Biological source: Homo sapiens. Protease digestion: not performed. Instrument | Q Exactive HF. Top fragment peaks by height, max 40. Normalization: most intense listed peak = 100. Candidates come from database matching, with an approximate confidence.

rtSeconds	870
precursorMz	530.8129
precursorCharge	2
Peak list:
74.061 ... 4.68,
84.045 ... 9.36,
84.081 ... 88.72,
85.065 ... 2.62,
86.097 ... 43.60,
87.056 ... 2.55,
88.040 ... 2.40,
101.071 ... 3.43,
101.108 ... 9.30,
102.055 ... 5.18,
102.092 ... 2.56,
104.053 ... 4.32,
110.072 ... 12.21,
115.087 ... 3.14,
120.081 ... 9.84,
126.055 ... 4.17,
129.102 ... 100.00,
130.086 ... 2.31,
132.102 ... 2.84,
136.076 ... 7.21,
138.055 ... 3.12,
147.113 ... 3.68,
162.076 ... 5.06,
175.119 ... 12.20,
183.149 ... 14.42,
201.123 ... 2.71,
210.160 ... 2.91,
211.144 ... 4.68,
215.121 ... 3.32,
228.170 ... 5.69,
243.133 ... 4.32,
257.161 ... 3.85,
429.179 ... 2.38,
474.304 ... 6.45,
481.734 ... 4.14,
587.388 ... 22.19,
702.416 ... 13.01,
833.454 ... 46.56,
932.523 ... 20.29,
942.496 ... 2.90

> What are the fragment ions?
84.081 [Imm-K-NH3], 833.454 [y(7)], 86.097 [Imm-L/I], 587.388 [y(5)], 932.523 [y(8)], 702.416 [y(6)], 175.119 [y(1)], 101.108 [a(1)], 474.304 [y(4)], 228.170 [b(2)], 211.144 [b(2)-NH3], 104.053 [Imm-M], 257.161 [y(2)-NH3], 210.160 [b(2)-H2O], 88.040 [Imm-D]

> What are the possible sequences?
1) KVMDLSIVR (prob. 99%)

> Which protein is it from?
Nuclear factor NF-kappa-B p100 subunit (NFKB2, Q00653), residues 183 to 191.

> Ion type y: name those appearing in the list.
y1, y4, y5, y6, y7 and y8.

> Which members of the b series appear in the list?
b2.

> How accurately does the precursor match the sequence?
Theoretical m/z = 530.8128, thus error = +0.2 ppm.